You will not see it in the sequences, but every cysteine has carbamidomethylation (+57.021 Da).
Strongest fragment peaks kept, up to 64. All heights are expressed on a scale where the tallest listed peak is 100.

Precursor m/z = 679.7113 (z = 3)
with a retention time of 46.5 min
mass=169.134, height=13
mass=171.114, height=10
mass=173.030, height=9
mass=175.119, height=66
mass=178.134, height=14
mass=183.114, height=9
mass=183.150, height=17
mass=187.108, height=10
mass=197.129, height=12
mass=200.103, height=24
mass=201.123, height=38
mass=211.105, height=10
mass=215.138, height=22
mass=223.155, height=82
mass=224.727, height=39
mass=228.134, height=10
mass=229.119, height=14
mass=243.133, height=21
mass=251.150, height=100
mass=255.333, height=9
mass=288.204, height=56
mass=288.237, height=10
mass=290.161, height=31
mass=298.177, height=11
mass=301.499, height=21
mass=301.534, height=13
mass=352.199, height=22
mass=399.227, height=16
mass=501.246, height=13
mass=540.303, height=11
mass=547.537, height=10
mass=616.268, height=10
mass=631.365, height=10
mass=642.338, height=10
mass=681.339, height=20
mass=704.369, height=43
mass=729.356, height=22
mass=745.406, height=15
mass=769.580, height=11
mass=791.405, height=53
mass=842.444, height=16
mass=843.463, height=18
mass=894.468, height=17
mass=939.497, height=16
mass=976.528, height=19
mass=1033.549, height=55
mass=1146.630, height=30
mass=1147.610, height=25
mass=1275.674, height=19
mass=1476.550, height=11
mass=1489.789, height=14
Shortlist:
  HLTPVTLELGGKSPAFVDR [99%]
Modifications: none; Elemental formula: C92H149N25O27; Precursor mass error: +3.2 ppm; Intensity explained: 59%; Protein: Aldehyde dehydrogenase (OGH68_33945, A0ABY6IJB9); Observed mass: 2036.112 Da; Stretches of unproven order: H1-L2, P4-V5, T6-L7, G11-K12, P14-D18
What each peak is: 169.134 int. PV-CO, 171.114 int. LG, 175.119 y1+, 183.114 int. VT-H2O, 197.129 int. PV, 201.123 int. VT, 215.138 int. LT, 223.155 a2+, 228.134 int. LGG, 251.150 b2+, 298.177 int. TPV, 352.199 b3+, 399.227 int. TPVT, 540.303 int. PVTLE, 631.365 b6-H2O+, 704.369 y6+, 745.406 y14++, 791.405 y7+, 843.463 y16++, 976.528 y9+, 1033.549 y10+, 1146.630 y11+, 1275.674 y12+, 1489.789 y14+
Looks chimeric with: LEVYHTQTEPIIDYYR [z=3] - 243.133 b2+, 501.246 y3+, 729.356 y5+, 842.444 y6+, 939.497 y7+

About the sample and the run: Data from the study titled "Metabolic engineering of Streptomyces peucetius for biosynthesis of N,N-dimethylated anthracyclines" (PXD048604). The sample under study is from Streptomyces peucetius subsp. caesius. Digestion protease: trypsin. Fragmentation: HCD; instrument: Q Exactive HF.